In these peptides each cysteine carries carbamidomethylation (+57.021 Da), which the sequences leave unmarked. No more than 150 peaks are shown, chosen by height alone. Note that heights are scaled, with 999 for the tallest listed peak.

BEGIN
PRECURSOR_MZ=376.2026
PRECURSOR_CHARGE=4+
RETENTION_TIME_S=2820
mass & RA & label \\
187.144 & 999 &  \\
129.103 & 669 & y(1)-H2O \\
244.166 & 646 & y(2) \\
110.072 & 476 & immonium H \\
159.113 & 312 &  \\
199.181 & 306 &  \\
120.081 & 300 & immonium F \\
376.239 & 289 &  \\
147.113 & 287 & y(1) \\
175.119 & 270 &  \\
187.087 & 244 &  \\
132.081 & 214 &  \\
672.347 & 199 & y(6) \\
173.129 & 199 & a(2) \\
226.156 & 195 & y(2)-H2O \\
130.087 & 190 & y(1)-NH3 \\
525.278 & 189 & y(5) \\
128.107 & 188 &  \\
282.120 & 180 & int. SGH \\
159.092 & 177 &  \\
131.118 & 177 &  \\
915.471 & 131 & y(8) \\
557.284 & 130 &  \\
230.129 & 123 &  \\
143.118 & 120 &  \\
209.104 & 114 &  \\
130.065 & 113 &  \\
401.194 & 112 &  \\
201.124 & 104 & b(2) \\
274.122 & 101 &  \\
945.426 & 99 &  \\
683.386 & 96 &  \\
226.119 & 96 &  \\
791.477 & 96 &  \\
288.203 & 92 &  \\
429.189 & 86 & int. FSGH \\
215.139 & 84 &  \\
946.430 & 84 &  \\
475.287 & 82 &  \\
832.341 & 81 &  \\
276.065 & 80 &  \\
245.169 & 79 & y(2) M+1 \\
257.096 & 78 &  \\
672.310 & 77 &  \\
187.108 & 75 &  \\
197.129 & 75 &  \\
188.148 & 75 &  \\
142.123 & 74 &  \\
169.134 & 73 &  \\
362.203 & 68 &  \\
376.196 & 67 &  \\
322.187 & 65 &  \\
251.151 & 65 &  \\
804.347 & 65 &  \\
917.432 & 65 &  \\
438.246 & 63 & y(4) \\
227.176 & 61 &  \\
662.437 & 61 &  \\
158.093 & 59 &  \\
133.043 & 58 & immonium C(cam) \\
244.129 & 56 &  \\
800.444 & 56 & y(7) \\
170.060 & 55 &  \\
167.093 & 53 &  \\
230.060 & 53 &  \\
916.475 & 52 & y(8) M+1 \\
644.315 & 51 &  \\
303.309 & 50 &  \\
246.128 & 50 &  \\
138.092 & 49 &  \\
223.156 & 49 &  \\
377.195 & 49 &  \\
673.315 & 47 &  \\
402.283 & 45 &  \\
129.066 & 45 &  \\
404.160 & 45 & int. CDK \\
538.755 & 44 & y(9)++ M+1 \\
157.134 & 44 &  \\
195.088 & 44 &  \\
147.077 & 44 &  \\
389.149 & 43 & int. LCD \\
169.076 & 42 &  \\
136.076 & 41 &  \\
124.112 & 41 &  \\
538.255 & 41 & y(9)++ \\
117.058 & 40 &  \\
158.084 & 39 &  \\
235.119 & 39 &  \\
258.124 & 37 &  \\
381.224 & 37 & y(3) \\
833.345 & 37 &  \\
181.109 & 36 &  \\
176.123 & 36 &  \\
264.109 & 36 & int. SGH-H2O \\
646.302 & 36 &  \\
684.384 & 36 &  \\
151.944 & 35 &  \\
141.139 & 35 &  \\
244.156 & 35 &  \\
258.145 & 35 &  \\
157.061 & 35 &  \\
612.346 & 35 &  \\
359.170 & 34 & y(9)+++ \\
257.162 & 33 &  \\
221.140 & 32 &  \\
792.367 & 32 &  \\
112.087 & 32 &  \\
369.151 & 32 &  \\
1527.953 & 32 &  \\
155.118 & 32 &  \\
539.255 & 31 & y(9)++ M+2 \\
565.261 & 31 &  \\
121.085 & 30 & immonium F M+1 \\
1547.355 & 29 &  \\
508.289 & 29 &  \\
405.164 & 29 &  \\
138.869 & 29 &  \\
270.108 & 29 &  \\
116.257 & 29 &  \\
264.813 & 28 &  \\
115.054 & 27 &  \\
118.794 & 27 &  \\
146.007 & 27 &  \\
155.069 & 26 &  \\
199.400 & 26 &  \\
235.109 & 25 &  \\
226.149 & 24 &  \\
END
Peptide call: VTILCDKFSGHPK (confident, 99%)
Chemical formula: C67H108N18O19S | Calculated monoisotopic mass: 1500.7759 Da | Error: +3.6 ppm | Precursor neutral mass: 1500.781 Da

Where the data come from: The sample comes from Mus musculus. AT2 cells isolated, proteins extracted by MPLEx, reduced, alkylated, trypsin digested, C18 desalted; nanoLC (70 cm C18) on Q Exactive HF-X, data-dependent HCD, label-free. Conditions of this sample: strain: C57BL/6J; material: isolated lung alveolar type 2 cells; genotype: Sftpc I73T knock-in with Emc3 deletion in AT2 cells (I73T/CreERT;Emc3 flox/flox). The peptides come from proteins digested with trypsin. How were the ions fragmented? By HCD.